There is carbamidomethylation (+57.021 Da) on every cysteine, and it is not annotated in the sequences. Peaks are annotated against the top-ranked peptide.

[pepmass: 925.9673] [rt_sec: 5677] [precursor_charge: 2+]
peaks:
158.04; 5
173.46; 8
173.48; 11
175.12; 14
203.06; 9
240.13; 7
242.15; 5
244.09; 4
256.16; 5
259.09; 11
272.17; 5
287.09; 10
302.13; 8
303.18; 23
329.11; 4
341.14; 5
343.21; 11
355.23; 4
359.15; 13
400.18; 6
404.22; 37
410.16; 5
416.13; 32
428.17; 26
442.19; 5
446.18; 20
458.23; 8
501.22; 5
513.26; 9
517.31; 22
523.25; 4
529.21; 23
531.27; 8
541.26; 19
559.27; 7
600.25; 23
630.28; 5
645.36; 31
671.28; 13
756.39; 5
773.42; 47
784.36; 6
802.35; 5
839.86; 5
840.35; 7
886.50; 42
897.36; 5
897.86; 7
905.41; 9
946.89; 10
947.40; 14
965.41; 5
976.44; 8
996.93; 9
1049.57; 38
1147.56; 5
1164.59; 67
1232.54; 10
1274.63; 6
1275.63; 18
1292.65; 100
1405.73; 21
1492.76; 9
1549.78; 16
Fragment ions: y1 +R = 175.12; y3 +GA = 303.18; y4 +T = 404.22; y5 +I = 517.31; y6 +Q = 645.36; y7 +Q = 773.42; y8 +L = 886.50; y9 +Y = 1049.57; y10 +D = 1164.59; y11 +Q = 1292.65; y12 +I = 1405.73; y13 +S = 1492.76; y14 +G = 1549.78; b2 +SD = 203.06; b3 +V = 302.13; b4 +G = 359.15; b5 +S = 446.18; b6 +I = 559.27; b8 +QD = 802.35; b9 +Y = 965.41; y7-NH3 = 756.39; y10-NH3 = 1147.56; y11-H2O = 1274.63; y11-NH3 = 1275.63; b4-H2O = 341.14; b5-H2O = 428.17; b6-H2O = 541.26; b9-H2O = 947.40; a6 = 531.27; IQ internal = 242.15; QD internal = 244.09
Peptide: SDVGSIQDYLQQITGAR (very high, 99%)
Monoisotopic mass: 1849.9170 Da; Bonds covered: 14 of 16; Species: Labeo rohita; Measured neutral mass: 1849.920 Da

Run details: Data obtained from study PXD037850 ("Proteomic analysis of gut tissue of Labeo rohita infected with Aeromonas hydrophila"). Organism: Labeo rohita. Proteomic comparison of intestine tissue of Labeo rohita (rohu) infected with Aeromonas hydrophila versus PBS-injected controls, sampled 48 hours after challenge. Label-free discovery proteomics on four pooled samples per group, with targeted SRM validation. SDS lysis, FASP trypsin digestion, C18 tip cleanup; 1 ug peptides on Easy-nLC 1200 with Orbitrap Fusion, 120 min gradient, DDA, label-free quantification. Digestion enzyme: trypsin. Acquired on Orbitrap Fusion with HCD.